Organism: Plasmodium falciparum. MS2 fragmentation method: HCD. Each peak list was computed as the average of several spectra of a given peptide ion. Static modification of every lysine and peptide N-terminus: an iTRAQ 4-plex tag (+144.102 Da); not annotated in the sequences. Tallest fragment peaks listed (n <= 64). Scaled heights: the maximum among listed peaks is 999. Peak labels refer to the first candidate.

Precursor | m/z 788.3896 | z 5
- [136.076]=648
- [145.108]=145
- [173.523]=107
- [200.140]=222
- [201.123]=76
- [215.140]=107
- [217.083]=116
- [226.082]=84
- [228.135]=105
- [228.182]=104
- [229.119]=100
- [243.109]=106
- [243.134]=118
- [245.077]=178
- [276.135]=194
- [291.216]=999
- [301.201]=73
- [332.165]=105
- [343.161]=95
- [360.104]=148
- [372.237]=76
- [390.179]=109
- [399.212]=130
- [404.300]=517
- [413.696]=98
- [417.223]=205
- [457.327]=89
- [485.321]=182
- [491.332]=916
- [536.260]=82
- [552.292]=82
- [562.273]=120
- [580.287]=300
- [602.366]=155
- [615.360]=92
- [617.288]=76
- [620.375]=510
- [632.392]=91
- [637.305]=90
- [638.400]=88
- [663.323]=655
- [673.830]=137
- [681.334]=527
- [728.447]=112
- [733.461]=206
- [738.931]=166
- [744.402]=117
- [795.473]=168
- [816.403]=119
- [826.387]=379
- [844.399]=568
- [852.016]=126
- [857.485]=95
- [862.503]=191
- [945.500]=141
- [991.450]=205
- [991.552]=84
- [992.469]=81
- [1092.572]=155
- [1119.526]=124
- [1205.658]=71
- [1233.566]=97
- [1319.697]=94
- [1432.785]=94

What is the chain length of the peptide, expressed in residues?
Its length is 30 residues.

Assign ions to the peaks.
- 291.216: y1 +K
- 404.300: y2 +L
- 491.332: y3 +S
- 620.375: y4 +E
- 733.461: y5 +L
- 862.503: y6 +E
- 991.552: y7 +E
- 738.931: y10++ +KNV
- 795.473: y11++ +L
- 852.016: y12++ +L
- 417.223: b3 +GNT
- 580.287: b4 +Y
- 681.334: b5 +T
- 844.399: b6 +Y
- 1119.526: b8 +FQ
- 1233.566: b9 +N
- 602.366: y4-H2O
- 399.212: b3-H2O
- 562.273: b4-H2O
- 663.323: b5-H2O
- 826.387: b6-H2O
- 552.292: a4
- 816.403: a6
- 200.140: int NI-CO
- 201.123: int SL
- 215.140: int EL-CO
- 217.083: int ES
- 228.135: int NI
- 229.119: int ID
- 243.109: int QN
- 243.134: int EL
- 245.077: int DE
- 276.135: int FQ
- 343.161: int NID
- 360.104: int DED
- 390.179: int FQN
- 615.360: int KNVE
- 136.076: imm(Y)
- 145.108: whole tag

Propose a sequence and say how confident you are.
GNTYTYFQNIDEDADDNDLLKNVEELESLK [0.99]